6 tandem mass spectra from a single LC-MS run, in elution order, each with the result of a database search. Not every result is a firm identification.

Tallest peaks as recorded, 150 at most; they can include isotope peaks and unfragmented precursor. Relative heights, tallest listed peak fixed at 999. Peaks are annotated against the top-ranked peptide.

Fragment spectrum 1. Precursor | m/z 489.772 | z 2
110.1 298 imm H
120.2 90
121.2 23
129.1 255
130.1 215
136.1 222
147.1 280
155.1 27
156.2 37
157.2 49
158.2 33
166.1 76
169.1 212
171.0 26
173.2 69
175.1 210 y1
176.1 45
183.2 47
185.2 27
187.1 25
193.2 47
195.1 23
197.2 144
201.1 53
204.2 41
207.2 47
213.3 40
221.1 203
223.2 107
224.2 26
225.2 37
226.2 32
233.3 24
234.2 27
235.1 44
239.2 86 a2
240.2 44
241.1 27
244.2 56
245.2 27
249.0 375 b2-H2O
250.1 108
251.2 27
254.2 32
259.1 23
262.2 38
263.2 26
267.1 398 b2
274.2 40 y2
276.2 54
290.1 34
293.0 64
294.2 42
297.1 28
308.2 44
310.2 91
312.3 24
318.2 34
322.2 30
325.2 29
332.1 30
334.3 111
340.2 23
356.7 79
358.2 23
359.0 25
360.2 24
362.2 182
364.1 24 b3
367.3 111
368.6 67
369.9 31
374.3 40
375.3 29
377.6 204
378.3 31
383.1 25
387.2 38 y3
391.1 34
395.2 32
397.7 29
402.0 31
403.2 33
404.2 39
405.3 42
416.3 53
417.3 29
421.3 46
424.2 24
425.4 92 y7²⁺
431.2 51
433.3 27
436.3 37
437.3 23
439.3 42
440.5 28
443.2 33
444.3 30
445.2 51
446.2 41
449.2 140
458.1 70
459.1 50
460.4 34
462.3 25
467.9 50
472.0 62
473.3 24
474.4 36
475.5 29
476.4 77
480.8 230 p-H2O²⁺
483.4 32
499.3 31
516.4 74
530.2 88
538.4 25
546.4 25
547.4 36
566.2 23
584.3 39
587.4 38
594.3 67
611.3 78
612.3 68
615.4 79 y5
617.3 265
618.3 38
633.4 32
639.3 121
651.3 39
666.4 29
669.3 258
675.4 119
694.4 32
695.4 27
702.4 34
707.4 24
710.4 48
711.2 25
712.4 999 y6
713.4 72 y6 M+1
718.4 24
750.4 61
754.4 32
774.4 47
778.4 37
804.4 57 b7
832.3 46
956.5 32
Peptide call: EHPDLLVR
Chance of being right: 0.90
Other contenders: -
Calculated monoisotopic mass: 977.5294 Da | Stretches of unproven order: D4-L5

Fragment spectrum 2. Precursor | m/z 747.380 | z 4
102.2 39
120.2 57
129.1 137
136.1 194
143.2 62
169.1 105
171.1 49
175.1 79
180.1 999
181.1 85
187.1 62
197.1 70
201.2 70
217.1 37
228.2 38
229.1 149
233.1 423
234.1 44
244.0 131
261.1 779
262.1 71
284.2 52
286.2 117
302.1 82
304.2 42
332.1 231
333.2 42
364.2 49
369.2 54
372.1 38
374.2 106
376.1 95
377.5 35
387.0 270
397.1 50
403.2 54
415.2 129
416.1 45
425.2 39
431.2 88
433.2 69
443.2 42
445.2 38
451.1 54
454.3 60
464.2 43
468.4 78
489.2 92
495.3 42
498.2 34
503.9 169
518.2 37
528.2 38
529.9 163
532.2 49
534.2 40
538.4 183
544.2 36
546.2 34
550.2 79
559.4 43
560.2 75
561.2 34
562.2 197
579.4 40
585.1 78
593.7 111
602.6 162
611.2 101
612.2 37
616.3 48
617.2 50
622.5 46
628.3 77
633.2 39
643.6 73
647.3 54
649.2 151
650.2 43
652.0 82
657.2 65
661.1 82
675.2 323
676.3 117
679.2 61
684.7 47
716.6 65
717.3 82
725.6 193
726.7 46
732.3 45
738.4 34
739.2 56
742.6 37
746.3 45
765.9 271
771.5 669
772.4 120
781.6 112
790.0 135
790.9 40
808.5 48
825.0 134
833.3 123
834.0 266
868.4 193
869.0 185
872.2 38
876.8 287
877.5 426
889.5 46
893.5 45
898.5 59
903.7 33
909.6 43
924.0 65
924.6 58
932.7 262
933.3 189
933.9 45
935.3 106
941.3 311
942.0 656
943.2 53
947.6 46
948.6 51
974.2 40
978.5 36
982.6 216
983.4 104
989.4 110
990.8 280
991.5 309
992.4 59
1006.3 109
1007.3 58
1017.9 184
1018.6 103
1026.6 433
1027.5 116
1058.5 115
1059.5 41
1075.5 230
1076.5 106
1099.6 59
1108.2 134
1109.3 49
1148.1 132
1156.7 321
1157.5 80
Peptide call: not identified

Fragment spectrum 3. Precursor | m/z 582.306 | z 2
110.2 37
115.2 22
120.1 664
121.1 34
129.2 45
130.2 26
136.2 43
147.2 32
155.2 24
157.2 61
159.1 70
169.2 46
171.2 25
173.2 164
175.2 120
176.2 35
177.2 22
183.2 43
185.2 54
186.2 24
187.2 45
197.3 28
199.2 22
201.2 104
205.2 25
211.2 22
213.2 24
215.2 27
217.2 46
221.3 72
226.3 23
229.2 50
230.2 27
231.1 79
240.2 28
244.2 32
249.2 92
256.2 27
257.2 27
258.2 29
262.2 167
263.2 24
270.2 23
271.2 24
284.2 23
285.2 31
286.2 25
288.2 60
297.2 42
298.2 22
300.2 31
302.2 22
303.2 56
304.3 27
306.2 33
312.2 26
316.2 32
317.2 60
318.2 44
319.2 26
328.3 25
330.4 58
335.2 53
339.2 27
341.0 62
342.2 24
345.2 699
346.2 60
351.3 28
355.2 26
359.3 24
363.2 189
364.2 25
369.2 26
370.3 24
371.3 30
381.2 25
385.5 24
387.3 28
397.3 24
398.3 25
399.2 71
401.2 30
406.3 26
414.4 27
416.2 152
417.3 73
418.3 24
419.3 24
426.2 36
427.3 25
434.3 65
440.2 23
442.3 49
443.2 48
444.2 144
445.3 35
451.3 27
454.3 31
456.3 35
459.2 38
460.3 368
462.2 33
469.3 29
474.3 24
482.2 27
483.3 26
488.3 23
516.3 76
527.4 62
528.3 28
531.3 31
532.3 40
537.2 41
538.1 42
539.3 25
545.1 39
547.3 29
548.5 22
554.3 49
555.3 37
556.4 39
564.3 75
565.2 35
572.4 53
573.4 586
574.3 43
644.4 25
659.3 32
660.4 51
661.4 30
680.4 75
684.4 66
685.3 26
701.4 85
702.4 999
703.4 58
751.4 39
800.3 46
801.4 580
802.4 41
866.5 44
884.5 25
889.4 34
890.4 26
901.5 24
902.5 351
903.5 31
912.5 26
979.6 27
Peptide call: unidentified

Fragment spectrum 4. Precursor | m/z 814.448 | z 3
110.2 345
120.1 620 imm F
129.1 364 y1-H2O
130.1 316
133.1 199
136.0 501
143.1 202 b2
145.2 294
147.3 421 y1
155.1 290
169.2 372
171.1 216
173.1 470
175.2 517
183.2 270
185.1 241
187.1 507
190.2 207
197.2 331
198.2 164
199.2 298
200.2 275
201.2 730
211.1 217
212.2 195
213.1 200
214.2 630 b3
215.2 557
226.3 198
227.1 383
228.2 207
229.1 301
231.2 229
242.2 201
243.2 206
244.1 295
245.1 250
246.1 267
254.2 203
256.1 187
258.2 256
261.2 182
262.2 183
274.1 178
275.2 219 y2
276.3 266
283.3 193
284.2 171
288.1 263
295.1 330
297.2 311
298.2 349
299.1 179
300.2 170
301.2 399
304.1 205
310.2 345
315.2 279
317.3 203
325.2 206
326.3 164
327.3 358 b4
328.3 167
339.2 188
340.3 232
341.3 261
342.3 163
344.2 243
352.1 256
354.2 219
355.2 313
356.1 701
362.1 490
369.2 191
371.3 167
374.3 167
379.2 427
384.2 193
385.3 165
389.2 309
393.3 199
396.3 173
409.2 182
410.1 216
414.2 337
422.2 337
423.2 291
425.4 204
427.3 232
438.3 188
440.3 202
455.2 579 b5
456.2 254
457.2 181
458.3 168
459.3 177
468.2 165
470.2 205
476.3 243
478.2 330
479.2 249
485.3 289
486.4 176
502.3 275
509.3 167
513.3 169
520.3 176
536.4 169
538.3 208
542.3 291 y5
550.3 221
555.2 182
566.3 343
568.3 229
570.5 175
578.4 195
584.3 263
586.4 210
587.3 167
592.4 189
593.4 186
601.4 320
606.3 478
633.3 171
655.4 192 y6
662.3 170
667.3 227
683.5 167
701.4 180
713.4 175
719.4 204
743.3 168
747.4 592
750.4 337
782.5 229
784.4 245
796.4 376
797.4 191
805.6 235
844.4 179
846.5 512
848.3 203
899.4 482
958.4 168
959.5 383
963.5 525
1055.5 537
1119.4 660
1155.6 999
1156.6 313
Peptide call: AAAIQQTNLTDFVVSNILPVAQK
Chance of being right: 0.80
Other contenders: anything else (prob. 0.20)

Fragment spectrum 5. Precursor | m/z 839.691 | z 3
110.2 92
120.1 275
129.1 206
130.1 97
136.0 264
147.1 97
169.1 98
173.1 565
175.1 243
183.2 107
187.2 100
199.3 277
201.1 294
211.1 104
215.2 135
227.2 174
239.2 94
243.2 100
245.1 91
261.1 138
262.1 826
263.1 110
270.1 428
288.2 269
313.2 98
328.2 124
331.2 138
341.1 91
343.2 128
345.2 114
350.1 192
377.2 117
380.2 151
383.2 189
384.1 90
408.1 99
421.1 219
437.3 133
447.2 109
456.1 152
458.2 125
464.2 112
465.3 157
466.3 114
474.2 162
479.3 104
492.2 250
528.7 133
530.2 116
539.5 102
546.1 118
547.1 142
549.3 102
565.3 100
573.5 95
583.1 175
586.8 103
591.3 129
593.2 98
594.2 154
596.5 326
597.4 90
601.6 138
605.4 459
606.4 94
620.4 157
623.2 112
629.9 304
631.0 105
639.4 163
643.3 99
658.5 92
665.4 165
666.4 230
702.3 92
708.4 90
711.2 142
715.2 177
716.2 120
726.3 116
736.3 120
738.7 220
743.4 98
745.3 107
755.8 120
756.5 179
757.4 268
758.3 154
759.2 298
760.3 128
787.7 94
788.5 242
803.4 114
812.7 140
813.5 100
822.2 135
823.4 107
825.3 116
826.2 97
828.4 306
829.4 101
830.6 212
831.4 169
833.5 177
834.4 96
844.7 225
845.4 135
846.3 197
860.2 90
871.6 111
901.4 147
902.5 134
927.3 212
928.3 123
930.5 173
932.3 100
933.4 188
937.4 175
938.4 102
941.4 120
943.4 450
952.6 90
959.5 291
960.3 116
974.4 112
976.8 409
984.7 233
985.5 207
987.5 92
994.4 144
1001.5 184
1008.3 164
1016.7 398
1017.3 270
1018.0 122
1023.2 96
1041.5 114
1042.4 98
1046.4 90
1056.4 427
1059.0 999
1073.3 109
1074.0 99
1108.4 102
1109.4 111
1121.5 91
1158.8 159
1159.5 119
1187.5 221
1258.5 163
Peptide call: no reliable match

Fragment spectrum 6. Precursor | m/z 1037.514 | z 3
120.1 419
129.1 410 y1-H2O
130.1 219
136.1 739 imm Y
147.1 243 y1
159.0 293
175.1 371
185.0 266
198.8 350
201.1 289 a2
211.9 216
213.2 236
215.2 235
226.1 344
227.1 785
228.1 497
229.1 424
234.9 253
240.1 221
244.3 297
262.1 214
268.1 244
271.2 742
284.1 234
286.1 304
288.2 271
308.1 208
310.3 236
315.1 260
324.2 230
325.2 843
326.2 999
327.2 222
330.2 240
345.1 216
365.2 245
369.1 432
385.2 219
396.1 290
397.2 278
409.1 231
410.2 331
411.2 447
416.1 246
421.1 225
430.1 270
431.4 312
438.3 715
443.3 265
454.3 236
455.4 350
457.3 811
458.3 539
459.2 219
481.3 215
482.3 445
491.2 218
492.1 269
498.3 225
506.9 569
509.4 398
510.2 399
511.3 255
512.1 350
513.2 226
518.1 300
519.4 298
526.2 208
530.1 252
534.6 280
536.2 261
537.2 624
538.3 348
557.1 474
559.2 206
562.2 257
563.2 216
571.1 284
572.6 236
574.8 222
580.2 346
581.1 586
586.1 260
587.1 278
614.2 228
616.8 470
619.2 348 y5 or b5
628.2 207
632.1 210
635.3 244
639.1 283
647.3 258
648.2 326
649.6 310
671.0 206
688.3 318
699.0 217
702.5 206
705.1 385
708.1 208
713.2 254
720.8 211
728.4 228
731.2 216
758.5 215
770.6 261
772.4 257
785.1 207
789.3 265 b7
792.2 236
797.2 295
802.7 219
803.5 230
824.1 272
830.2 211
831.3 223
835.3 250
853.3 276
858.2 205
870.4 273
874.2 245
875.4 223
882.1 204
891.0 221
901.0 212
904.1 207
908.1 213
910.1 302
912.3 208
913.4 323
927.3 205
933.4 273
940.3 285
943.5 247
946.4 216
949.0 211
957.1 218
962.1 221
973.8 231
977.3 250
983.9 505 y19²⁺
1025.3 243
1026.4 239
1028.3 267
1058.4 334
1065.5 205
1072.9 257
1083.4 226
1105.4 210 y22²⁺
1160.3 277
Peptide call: LDLNYVALDGAIGC[Carbamidomethyl]MVNGAGLAMATMDIIK
Chance of being right: 0.40
Other contenders: anything else (prob. 0.60)

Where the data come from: The digesting enzyme was trypsin. What were the spectra measured on? Orbitrap Fusion Lumos. Fragments were measured at unit resolution, so match them within 0.5 m/z.